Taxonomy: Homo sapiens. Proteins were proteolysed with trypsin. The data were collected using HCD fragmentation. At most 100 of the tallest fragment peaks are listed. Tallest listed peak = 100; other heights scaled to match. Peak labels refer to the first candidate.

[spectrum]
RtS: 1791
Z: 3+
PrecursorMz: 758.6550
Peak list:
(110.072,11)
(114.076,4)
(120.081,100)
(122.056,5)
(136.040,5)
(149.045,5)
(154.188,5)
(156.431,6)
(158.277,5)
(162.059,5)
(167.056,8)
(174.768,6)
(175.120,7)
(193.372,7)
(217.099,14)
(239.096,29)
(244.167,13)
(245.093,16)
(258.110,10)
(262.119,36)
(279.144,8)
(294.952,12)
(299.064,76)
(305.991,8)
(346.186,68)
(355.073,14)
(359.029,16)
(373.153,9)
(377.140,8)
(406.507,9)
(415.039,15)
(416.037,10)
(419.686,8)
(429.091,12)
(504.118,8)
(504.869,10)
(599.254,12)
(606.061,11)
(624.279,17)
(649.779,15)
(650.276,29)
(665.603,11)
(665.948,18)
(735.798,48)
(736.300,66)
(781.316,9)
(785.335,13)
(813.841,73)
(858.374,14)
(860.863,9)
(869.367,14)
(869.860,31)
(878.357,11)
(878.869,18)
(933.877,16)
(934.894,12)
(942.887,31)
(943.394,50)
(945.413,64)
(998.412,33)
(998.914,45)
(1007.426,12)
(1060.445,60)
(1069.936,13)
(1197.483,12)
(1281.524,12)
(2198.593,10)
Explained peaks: 175.120 is y1 +R, 346.186 is y3 +GN, 624.279 is y5 +YD, 858.374 is y7 +YA, 945.413 is y8 +S, 1060.445 is y9 +N(deam), 1197.483 is y10 +H, 599.254 is y10^2, 649.779 is y11^2 +T, 735.798 is y13^2 +GD, 785.335 is y14^2 +V, 813.841 is y15^2 +G, 878.357 is y16^2 +E, 942.887 is y17^2 +E, 262.119 is b2 +FN, 1281.524 is y11-17, 869.367 is y16-18^2, 869.860 is y16-17^2, 933.877 is y17-18^2, 998.412 is y18-17^2, 245.093 is b2-17, 373.153 is b3-17, 781.316 is b14-18^2, 258.110 is internal-QE, 110.072 is immonium H, 120.081 is immonium F, 736.300 is y13^2 isotope, 943.394 is y17^2 isotope, 998.914 is y18-17^2 isotope
Proposed peptides: {"FNQEEGVGDTHN(deam)SYAYDGNR": "99%"}
Modified residues: deamidation on N12
Share of listed intensity explained: 66%
Neutral mass: 2272.943 Da
Stretches of unproven order: F1-N2, G8-D9, Y14-A15, Y16-D17, G18-N19